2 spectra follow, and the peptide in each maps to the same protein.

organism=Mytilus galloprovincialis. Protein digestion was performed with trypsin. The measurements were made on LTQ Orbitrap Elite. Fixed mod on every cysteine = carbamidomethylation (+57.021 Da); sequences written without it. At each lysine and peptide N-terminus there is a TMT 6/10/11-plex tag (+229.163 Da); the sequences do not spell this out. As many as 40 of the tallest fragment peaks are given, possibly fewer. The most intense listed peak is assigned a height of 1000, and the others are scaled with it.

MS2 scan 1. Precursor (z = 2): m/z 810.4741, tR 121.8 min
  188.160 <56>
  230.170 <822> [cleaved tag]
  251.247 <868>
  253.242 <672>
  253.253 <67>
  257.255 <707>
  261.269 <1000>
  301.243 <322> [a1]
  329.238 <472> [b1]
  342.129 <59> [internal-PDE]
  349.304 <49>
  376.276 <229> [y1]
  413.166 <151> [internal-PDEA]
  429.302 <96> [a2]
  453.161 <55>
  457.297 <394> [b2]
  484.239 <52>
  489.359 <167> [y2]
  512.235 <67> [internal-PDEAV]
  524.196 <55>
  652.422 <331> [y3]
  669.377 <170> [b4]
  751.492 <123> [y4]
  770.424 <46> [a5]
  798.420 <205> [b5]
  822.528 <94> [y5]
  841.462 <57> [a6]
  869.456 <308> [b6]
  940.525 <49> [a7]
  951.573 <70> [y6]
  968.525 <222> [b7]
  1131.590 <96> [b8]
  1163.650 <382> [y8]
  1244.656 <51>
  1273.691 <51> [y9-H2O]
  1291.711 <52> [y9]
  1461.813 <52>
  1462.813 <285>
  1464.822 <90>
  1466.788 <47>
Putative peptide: VQPDEAVYLK - 99%

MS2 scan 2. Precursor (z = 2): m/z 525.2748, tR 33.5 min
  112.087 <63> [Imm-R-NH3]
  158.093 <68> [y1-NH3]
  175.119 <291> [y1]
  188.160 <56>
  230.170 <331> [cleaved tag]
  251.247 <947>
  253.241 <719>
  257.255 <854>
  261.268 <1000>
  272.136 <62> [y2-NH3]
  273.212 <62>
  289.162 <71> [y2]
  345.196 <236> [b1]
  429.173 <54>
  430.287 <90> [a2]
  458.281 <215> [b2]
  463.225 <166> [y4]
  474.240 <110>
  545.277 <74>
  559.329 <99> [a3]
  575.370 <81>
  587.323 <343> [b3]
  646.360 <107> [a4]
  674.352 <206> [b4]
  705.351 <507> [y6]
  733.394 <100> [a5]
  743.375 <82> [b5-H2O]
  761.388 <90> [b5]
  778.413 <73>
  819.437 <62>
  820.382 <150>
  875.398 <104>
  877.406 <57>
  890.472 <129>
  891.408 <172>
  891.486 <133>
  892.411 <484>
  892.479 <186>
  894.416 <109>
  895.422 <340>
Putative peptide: DLESSNR - 99%

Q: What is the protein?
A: Glucose-6-phosphate 1-dehydrogenase (MGAL_10B052569, A0A8B6F4F8).

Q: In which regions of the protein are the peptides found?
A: DLESSNR (208-214), VQPDEAVYLK (427-436).

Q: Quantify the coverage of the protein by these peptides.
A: 3% (17 of 552 residues).